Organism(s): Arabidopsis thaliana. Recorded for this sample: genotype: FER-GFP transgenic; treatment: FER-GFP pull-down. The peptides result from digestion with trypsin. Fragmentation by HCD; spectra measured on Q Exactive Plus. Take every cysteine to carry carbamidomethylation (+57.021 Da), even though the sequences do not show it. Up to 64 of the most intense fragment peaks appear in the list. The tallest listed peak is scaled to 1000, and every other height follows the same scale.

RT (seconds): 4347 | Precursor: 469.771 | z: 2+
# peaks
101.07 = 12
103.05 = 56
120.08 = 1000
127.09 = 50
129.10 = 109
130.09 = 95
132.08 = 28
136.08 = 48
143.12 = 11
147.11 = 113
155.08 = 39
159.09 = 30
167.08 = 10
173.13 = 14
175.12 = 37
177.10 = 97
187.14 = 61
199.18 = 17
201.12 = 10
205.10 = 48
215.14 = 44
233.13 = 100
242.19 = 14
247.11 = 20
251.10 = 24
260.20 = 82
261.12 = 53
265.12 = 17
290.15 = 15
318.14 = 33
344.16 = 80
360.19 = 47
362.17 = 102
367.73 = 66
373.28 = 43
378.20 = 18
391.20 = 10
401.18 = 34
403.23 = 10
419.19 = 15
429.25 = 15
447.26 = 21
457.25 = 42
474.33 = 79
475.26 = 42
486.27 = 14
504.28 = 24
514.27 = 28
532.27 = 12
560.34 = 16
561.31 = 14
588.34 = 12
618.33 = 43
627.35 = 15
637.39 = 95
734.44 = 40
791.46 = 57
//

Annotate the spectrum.
Imm-F = 120.08; int GP-CO = 127.09; y1-H2O = 129.10; y1-NH3 = 130.09; Imm-Y = 136.08; y1 = 147.11; int GP = 155.08; a2 = 177.10; int TL-CO = 187.14; b2 = 205.10; int TL = 215.14; int PY-CO = 233.13; y2-H2O = 242.19; int YT-H2O = 247.11; y2 = 260.20; int PY = 261.12; int YT = 265.12; int GPY = 318.14; int PYT-H2O = 344.16; int YTL-H2O = 360.19; int PYT = 362.17; y6++ = 367.73; y3 = 373.28; int YTL = 378.20; int GPYT = 419.19; y4 = 474.33; int PYTL = 475.26; int PYTLL = 588.34; y5 = 637.39; y6 = 734.44; y7 = 791.46

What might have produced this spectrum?
FGPYTLLK (confident)

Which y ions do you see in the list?
y1, y2, y3, y4, y5, y6 and y7.

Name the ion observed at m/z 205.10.
It is b2 at m/z 205.10: the first 2 residues (FG), charge 1+.

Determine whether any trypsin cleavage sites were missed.
No.

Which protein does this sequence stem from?
Receptor-like protein kinase FERONIA (FER, Q9SCZ4), residues 134 to 141 (shared; other genes: 4).